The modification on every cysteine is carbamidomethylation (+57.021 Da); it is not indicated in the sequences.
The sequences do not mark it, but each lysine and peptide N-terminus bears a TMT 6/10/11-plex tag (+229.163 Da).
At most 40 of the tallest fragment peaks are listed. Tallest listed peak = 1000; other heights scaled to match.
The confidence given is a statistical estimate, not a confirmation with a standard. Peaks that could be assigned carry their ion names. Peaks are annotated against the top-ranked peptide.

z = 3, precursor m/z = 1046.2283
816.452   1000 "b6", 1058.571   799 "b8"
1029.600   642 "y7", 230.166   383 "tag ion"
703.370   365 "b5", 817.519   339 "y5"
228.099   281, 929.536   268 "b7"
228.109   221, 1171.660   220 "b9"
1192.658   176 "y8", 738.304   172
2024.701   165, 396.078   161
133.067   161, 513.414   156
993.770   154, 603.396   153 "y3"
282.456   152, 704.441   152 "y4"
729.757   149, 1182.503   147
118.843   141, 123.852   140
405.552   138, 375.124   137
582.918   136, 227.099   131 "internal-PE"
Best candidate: EISSGLLEIISPPESYYPDLTNLK - 90%
Modified residues: only the fixed ones
Elemental formula: C138[13C]8H232N28[15N]2O45
Matched intensity: 64%
From protein: Alpha-1,3-mannosyl-glycoprotein 4-beta-N-acetylglucosaminyltransferase A (Mgat4a, Q812G0)
Position in protein: 199-222
Neutral mass: 3135.663 Da

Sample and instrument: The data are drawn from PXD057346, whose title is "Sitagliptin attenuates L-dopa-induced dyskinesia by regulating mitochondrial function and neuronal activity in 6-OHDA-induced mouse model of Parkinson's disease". Taxonomy: Mus musculus. The study tests whether sitagliptin, an antidiabetic drug, reduces L-dopa-induced dyskinesia in a mouse model of Parkinson's disease made by unilateral 6-OHDA lesion. Lesioned mice received L-dopa with vehicle or with sitagliptin for 11 days, and striatal proteomes were compared by TMT 11-plex labelling with high-pH fractionation. Recorded for this sample: run type: fraction series; material: striatum; mixed conditions: vehicle + L-dopa and sitagliptin + L-dopa; fraction: fraction 11. Proteolytic enzyme: trypsin. Mass spectrometer Orbitrap Exploris 240, fragmentation HCD.